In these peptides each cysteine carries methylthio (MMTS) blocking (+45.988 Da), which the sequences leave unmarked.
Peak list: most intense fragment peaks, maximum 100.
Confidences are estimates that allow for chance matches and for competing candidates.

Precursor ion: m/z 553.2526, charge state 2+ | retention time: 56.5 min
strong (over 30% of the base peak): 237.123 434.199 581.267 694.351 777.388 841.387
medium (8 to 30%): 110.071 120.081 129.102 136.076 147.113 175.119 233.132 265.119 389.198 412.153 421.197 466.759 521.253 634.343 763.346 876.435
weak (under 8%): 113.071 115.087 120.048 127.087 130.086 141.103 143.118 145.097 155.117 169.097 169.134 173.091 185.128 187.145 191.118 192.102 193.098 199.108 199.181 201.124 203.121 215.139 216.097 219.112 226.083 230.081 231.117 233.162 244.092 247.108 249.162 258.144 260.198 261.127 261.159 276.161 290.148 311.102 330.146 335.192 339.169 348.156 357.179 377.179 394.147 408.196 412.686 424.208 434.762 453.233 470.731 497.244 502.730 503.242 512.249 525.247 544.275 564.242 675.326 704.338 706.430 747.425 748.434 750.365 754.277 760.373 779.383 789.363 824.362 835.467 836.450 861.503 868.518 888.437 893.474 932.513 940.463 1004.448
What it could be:
1. TYM[Oxidation]LFGSDR, firm, 99%
PTMs: oxidation on M3 | Elemental formula: C48H72N12O16S | Error: -0.3 ppm | Share of listed intensity explained: 66% | Backbone bonds with an ion: 8 of 8 | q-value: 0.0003 | Source protein: Glutathione S-transferase kappa 1 (Gstk1, P24473) | Position in protein: 194-202 | Precursor neutral mass: 1104.491 Da
Explained peaks: 120.081 -> imm F | 136.076 -> imm Y | 175.119 -> y1 | 233.132 -> internal M[Oxidation]L-CO | 237.123 -> a2 | 247.108 -> b2-H2O | 261.127 -> internal M[Oxidation]L | 261.159 -> internal LF | 265.119 -> b2 | 290.148 -> y2 | 339.169 -> y6-NH3(2+) | 348.156 -> b3-CH4SO | 377.179 -> y3 | 389.198 -> y7-CH4SO(2+) | 394.147 -> b3-H2O | 408.196 -> internal M[Oxidation]LF | 412.153 -> b3 | 412.686 -> y7-NH3(2+) | 421.197 -> y7(2+) | 434.199 -> y4 | 470.731 -> y8-CH4SO(2+) | 502.730 -> y8(2+) | 521.253 -> precursor-CH4SO(2+) | 564.242 -> y5-NH3 | 581.267 -> y5 | 694.351 -> y6 | 777.388 -> y7-CH4SO | 824.362 -> y7-NH3 | 841.387 -> y7 | 1004.448 -> y8

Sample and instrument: Organism of origin: Rattus norvegicus. Experimental condition: strain: BXH6 recombinant inbred; material: liver; genotype: wild type. Protease used: trypsin. The fragmentation method was HCD, and the measurements were made on Orbitrap Exploris 480.